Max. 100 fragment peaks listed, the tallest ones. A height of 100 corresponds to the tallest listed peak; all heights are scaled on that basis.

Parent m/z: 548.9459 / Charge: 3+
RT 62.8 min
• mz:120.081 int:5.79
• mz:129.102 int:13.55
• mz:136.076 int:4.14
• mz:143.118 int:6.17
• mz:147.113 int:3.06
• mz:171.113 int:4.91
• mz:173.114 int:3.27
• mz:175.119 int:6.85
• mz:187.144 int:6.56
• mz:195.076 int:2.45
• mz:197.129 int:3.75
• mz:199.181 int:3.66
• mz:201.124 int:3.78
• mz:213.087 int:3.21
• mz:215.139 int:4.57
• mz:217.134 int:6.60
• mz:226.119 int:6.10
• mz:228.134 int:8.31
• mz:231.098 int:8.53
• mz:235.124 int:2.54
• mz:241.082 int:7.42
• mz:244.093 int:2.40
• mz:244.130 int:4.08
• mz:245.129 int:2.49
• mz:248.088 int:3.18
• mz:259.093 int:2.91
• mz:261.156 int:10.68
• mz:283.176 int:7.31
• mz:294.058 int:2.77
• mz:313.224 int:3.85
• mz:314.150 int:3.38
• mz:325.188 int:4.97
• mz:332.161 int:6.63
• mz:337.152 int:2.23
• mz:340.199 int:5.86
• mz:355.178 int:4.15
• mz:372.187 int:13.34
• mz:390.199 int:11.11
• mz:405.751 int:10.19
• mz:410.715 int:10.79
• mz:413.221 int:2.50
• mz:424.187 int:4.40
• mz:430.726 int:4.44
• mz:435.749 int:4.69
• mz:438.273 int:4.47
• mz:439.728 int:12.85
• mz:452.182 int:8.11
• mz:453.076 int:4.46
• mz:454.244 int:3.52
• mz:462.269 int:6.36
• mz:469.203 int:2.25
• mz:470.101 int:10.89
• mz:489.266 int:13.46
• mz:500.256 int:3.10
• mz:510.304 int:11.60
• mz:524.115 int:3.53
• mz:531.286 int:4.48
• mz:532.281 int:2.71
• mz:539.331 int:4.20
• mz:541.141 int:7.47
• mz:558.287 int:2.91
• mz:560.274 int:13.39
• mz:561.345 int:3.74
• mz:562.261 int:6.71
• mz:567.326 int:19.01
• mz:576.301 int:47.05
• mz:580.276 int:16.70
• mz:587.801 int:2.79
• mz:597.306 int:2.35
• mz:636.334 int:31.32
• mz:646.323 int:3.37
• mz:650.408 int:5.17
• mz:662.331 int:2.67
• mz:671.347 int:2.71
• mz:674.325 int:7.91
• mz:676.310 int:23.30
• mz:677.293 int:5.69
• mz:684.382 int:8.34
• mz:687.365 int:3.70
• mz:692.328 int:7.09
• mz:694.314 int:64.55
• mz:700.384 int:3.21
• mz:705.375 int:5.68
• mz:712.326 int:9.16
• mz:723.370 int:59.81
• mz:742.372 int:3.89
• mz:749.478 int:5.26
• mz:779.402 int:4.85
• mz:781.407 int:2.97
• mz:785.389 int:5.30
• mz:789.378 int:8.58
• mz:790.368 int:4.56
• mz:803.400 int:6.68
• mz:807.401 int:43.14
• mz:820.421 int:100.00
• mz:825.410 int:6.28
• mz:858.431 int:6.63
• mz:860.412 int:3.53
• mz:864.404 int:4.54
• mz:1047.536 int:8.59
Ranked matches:
  EEGPGKNLPFSVENK (almost certain)
PTMs: none; Calculated mass: 1643.8155 Da; Error: +0.2 ppm; Explained intensity: 59%; Cleavages seen: 9 of 14; Source protein: Cytochrome c oxidase subunit 7C, mitochondrial (Cox7c, P17665); Residues: 20-34; Observed mass: 1643.816 Da; Stretches of unproven order: G3-N7
Fragment annotation: y1 at 147.113; y2 at 261.156; y3 at 390.199; y4 at 489.266; y5 at 576.301; y6 at 723.370; y7 at 820.421; y7²⁺ at 410.715; b2 at 259.093; b7 at 712.326; b8 at 825.410; y1-H2O at 129.102; y2-NH3 at 244.130; y3-H2O at 372.187; y5-H2O at 558.287; y7-NH3 at 803.400; b2-H2O at 241.082; b5-H2O at 452.182; b6-H2O at 580.276; b7-H2O at 694.314; b8-H2O at 807.401; a2 at 231.098; int. PF-CO at 217.134; int. NL at 228.134; int. EN at 244.093; int. PF at 245.129; int. PGK at 283.176; int. PFS-H2O at 314.150; int. NLP at 325.188; int. PFS at 332.161; int. GPGK at 340.199; int. PGKNL at 510.304; int. PFSVE at 560.274; imm. F at 120.081

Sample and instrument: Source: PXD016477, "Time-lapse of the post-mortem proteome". The analysed material came from Mus musculus. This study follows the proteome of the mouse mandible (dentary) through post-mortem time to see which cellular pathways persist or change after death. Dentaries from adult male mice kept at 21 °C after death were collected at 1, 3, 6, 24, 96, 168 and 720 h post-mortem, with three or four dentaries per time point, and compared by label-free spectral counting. Conditions of this sample: strain: CBB6F1; material: mandible (dentary); genotype: wild type; treatment: post-mortem at 21 °C; time: 24 h post-mortem. Proteins were proteolysed with trypsin. MS/MS acquired on Q Exactive.